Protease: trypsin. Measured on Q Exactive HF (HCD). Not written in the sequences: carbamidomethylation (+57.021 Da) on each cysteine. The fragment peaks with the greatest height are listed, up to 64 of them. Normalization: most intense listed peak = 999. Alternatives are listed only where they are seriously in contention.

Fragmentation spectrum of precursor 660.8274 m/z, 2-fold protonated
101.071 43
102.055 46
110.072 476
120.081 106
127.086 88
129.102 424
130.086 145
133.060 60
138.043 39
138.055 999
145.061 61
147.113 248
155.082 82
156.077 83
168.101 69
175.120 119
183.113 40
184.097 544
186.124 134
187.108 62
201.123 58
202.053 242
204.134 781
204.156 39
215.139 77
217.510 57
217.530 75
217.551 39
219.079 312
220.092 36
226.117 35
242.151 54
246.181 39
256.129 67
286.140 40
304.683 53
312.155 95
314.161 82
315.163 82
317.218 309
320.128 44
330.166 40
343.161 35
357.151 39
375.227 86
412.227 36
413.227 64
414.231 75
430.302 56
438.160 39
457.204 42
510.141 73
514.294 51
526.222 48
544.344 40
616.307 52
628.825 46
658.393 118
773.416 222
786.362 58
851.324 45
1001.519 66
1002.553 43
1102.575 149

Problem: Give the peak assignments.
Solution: 147.113 = y1, 204.134 = y2, 317.218 = y3, 430.302 = y4, 544.344 = y5, 658.393 = y6, 773.416 = y7, 1001.519 = y8, 1102.575 = y9, 219.079 = b2, 320.128 = b3, 129.102 = y1-H2O, 130.086 = y1-NH3, 186.124 = y2-H2O, 187.108 = y2-NH3, 616.307 = y10-H2O^2, 155.082 = b2-CH4SO, 256.129 = b3-CH4SO, 628.825 = p-CH4SO^2, 457.204 = internal-DNNL

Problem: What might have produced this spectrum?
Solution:
  AM[+15.9949]TK[+100.0160]DNNLLGK (99%)